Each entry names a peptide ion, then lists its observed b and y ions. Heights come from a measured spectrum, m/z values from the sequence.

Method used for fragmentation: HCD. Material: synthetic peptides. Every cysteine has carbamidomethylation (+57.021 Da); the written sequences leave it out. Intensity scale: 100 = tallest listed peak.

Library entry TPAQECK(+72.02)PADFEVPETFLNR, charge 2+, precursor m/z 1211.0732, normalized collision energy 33
• 175.119 → 95 [y1],
• 270.145 → 23 [b3],
• 527.246 → 30 [b5],
• 876.457 → 100 [y7],
• 1251.637 → 31 [y10],
• 1534.754 → 75 [y13]

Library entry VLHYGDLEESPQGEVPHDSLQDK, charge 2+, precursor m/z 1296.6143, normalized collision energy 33
• 262.140 → 8 [y2],
• 350.219 → 96 [b3],
• 390.198 → 4 [y3],
• 503.282 → 6 [y4],
• 513.282 → 10 [b4],
• 590.314 → 23 [y5],
• 685.330 → 24 [b6],
• 705.341 → 22 [y6],
• 798.414 → 10 [b7],
• 842.400 → 9 [y7],
• 927.457 → 16 [b8],
• 939.453 → 100 [y8],
• 1038.521 → 15 [y9],
• 1056.500 → 15 [b9],
• 1143.532 → 18 [b10],
• 1190.538 → 10 [y21(2+)],
• 1224.585 → 14 [y11],
• 1449.697 → 13 [y13],
• 1536.729 → 10 [y14],
• 1554.707 → 14 [b14],
• 1653.776 → 11 [b15]

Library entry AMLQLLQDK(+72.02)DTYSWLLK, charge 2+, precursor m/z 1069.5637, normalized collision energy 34
• 147.113 → 44 [y1],
• 203.085 → 100 [b2],
• 260.197 → 48 [y2],
• 316.169 → 61 [b3],
• 373.281 → 34 [y3],
• 444.228 → 62 [b4],
• 557.302 → 40 [b9(2+)],
• 557.312 → 40 [b5],
• 559.360 → 38 [y4],
• 646.392 → 63 [y5],
• 670.396 → 19 [b6],
• 809.456 → 17 [y6],
• 910.503 → 46 [y7],
• 1025.530 → 40 [y8],
• 1225.646 → 42 [y9],
• 1340.673 → 58 [y10],
• 1468.732 → 67 [y11],
• 1581.816 → 62 [y12],
• 1694.900 → 29 [y13]